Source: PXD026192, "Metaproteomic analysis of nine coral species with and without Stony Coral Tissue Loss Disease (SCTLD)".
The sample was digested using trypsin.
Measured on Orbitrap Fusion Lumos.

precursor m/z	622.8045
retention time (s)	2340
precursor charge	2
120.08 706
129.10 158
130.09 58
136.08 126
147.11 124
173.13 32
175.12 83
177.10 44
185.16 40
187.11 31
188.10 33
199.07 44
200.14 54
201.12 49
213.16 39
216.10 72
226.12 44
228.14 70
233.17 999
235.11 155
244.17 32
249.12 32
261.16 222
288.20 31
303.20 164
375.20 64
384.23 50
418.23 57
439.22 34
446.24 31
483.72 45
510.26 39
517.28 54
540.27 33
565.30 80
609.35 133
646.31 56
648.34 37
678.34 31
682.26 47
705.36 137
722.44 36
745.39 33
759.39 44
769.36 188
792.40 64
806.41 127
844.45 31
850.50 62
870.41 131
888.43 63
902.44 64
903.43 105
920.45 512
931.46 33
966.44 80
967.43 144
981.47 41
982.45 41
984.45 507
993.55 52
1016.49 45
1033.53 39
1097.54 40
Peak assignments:
m/z 147.11: y1 +K
m/z 303.20: y3 +GV
m/z 418.23: y4 +D
m/z 565.30: y5 +F
m/z 769.36: y7 +GM(ox)
m/z 870.41: y8 +T
m/z 984.45: y9 +N
m/z 1097.54: y10 +I
m/z 261.16: b2 +FI
m/z 375.20: b3 +N
m/z 129.10: y1-H2O
m/z 130.09: y1-NH3
m/z 648.34: y6-CH4SO
m/z 705.36: y7-CH4SO
m/z 806.41: y8-CH4SO
m/z 920.45: y9-CH4SO
m/z 966.44: y9-H2O
m/z 967.43: y9-NH3
m/z 483.72: y9-H2O 2+
m/z 1033.53: y10-CH4SO
m/z 540.27: y10-H2O 2+
m/z 233.17: a2
m/z 188.10: internal NT-CO
m/z 200.14: internal IN-CO
m/z 216.10: internal NT
m/z 228.14: internal IN
m/z 120.08: imm F
Peptide matches:
1. FINTGM(ox)FDGVK - firm, 99%
Calculated monoisotopic mass: 1243.5907 Da
Bonds covered: 8 of 10
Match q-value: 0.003
Observed mass: 1243.594 Da
Specificity: one end was not made by the enzyme
Order not fixed by the main ion series: G5-M6, G9-V10